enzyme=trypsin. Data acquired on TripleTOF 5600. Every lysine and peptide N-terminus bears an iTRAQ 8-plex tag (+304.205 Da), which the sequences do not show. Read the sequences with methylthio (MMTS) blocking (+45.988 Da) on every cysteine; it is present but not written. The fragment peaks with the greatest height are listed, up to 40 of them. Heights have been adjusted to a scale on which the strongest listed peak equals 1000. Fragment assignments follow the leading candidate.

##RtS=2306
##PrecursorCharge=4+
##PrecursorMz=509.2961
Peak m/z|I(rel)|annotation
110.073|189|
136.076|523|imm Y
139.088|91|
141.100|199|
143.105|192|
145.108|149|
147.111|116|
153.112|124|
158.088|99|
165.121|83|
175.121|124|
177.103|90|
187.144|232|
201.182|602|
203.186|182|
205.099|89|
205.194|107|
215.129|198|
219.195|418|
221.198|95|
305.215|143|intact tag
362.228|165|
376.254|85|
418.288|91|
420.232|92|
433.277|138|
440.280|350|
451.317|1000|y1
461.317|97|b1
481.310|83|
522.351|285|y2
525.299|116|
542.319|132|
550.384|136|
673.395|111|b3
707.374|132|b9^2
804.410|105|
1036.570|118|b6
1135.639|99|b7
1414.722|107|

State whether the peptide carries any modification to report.
No.

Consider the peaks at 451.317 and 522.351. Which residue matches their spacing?
Difference 71.034, in line with alanine (A) (residue mass 71.037).

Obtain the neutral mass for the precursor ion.
2033.155 Da = 4 × (m/z − 1.00728).

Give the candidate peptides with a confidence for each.
RPDVTYVYDVAK (90%)

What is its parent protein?
Serine/threonine-protein kinase Nek7 (NEK7, Q8TDX7), residues 282 to 293.